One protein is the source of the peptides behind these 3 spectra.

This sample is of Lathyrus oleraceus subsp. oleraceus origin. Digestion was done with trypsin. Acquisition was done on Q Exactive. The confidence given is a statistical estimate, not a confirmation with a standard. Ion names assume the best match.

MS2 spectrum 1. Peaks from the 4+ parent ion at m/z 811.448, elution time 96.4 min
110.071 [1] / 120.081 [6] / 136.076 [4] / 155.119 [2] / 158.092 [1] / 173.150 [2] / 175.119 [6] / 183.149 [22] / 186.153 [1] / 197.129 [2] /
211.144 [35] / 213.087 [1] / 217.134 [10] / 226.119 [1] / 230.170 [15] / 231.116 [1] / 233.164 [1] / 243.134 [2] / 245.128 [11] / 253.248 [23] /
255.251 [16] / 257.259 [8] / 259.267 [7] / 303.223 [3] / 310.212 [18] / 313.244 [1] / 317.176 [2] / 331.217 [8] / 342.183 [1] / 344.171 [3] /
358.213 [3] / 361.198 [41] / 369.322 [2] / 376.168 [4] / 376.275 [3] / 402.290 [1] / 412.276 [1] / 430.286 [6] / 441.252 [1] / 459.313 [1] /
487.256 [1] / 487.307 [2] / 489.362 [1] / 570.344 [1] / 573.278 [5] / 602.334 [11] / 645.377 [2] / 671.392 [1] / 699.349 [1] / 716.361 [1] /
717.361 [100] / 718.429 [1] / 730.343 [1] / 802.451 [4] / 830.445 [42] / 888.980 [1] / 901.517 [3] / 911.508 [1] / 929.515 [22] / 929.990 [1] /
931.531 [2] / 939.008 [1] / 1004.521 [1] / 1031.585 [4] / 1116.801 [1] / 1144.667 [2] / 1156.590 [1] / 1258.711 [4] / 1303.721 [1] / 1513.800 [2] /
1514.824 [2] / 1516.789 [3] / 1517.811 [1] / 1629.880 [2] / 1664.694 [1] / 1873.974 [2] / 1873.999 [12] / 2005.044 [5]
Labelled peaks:
| m/z | ion |
|---|---|
| 120.081 | imm F |
| 158.092 | y1-NH3 |
| 175.119 | y1 |
| 183.149 | internal PL-CO |
| 197.129 | internal VP |
| 211.144 | internal PL |
| 213.087 | internal PD |
| 217.134 | internal PF-CO |
| 230.170 | cleaved tag |
| 231.116 | internal VM |
| 243.134 | internal IE |
| 245.128 | internal PF |
| 303.223 | a1 |
| 310.212 | internal IVP |
| 331.217 | b1 |
| 344.171 | y2-NH3 |
| 358.213 | internal PFI |
| 361.198 | y2 |
| 376.168 | internal MPF |
| 402.290 | a2 |
| 412.276 | b2-H2O |
| 430.286 | b2 |
| 441.252 | internal PLVM |
| 459.313 | a3 |
| 487.256 | internal PFIE |
| 487.307 | b3 |
| 570.344 | internal K[+229.1629]PD |
| 573.278 | y4 |
| 602.334 | b4 |
| 671.392 | internal TK[+229.1629]PD |
| 699.349 | b5-H2O |
| 717.361 | b5 |
| 730.343 | internal PFIEEN |
| 802.451 | a6 |
| 830.445 | b6 |
| 888.980 | y12^2+ |
| 901.517 | a7 |
| 911.508 | b7-H2O |
| 929.515 | b7 |
| 1031.585 | y6 |
| 1144.667 | y7 |
| 1258.711 | y8 |
| 1516.789 | y10 |
| 1629.880 | y11 |
| 1873.999 | y13 |
| 2005.044 | y14 |
First choice: [+229.1629]-TVGDDIVPLVMPFIEENITK[+229.1629]PDWR [confident]

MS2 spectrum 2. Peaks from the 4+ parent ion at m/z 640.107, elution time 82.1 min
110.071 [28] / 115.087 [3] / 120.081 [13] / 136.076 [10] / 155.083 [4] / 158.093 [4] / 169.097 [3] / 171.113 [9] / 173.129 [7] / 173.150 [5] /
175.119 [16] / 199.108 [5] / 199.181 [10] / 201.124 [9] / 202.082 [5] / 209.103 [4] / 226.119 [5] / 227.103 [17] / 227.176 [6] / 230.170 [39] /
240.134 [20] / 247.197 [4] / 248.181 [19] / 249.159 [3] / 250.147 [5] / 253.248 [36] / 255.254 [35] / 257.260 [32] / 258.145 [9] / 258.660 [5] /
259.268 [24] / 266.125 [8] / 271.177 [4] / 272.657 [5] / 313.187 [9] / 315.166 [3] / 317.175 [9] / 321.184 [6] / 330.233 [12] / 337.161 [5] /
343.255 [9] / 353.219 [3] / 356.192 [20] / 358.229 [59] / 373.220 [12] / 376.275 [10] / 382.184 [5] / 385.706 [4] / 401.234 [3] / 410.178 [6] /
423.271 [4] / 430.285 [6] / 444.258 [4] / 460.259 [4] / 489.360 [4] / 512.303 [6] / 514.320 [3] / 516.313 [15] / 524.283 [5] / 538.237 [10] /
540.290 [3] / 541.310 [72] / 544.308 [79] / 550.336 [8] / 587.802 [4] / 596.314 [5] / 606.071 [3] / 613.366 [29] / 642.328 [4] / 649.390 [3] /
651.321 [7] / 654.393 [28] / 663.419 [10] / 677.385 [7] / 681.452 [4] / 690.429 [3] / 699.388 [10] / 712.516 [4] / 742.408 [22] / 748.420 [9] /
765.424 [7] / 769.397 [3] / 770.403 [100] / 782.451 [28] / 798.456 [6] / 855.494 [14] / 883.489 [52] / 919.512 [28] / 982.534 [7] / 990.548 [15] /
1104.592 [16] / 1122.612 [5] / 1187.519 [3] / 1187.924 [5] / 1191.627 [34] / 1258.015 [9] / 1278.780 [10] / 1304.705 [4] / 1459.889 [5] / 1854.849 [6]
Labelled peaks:
| m/z | ion |
|---|---|
| 110.071 | imm H |
| 158.093 | y1-NH3 |
| 169.097 | internal PA |
| 171.113 | internal IG |
| 173.129 | internal SL-CO |
| 175.119 | y1 |
| 199.108 | internal PT |
| 199.181 | internal LI-CO |
| 201.124 | internal SL |
| 202.082 | internal SN |
| 209.103 | internal AH |
| 227.103 | internal PE |
| 227.176 | internal LI |
| 230.170 | cleaved tag |
| 240.134 | internal IGS-H2O |
| 258.145 | internal IGS |
| 266.125 | internal HQ |
| 315.166 | internal LSN |
| 330.233 | a1 |
| 337.161 | internal AHQ |
| 356.192 | y3-NH3 |
| 358.229 | b1 |
| 373.220 | y3 |
| 410.178 | internal SNAH |
| 444.258 | y4 |
| 460.259 | y8^2+ |
| 516.313 | a2 |
| 524.283 | y5-NH3 |
| 541.310 | y5 |
| 544.308 | b2 |
| 587.802 | y11-NH3^2+ |
| 596.314 | y11^2+ |
| 613.366 | a3 |
| 654.393 | y6 |
| 742.408 | a4 |
| 765.424 | y7-NH3 |
| 770.403 | b4 |
| 782.451 | y7 |
| 855.494 | a5 |
| 883.489 | b5 |
| 919.512 | y8 |
| 990.548 | y9 |
| 1104.592 | y10 |
| 1122.612 | b8-H2O |
| 1191.627 | y11 |
| 1304.705 | y12 |
First choice: [+229.1629]-QWPELIGSLLSNAHQLPAPTR [confident]

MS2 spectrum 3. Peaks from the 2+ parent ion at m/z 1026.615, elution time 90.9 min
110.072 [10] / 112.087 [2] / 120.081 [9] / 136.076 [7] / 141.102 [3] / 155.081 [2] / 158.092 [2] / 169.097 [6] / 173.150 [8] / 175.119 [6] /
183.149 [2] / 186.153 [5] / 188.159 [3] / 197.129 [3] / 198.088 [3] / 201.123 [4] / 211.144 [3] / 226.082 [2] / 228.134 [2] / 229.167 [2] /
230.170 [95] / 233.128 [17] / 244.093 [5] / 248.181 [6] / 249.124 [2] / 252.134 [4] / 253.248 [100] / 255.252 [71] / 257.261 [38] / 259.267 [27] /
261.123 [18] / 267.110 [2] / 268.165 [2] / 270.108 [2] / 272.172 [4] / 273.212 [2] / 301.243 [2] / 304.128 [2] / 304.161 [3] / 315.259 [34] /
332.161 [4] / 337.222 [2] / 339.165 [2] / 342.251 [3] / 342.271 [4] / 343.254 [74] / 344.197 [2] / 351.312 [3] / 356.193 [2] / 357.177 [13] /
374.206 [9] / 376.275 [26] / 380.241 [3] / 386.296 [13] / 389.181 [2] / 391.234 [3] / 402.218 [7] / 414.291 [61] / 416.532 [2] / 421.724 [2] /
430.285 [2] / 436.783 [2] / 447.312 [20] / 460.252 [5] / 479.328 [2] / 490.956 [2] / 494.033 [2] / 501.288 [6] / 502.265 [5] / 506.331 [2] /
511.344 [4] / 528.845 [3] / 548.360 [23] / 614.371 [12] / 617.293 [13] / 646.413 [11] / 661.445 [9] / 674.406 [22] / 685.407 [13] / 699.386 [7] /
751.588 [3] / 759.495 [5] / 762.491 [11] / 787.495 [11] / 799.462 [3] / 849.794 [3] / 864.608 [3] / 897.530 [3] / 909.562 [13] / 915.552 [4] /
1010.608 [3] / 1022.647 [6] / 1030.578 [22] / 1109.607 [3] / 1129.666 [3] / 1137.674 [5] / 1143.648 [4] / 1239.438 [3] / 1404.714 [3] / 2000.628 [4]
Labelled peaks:
| m/z | ion |
|---|---|
| 120.081 | imm F |
| 136.076 | imm Y |
| 230.170 | cleaved tag |
| 315.259 | a1 |
| 332.161 | internal APY |
| 343.254 | b1 |
| 357.177 | internal IQD |
| 374.206 | internal PYI |
| 376.275 | y1 |
| 386.296 | a2 |
| 414.291 | b2 |
| 430.285 | y2-NH3 |
| 447.312 | y2 |
| 502.265 | internal PYIQ |
| 511.344 | b3 |
| 548.360 | y3 |
| 617.293 | internal PYIQD |
| 646.413 | a4 |
| 661.445 | y4 |
| 674.406 | b4 |
| 759.495 | a5 |
| 762.491 | y5 |
| 787.495 | b5 |
| 909.562 | y6 |
| 915.552 | b6 |
| 1022.647 | y7 |
| 1030.578 | b7 |
| 1137.674 | y8 |
First choice: [+229.1629]-LAPYIQDIFTITAK[+229.1629] [confident]

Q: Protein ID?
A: Importin subunit beta-1 (KIW84_070679, A0A9D4ZUS0, Pisum sativum).

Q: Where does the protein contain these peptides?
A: QWPELIGSLLSNAHQLPAPTR (128-148), LAPYIQDIFTITAK (254-267), TVGDDIVPLVMPFIEENITKPDWR (359-382).

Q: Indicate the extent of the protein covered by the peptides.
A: 7% coverage, from 59 of 873 residues.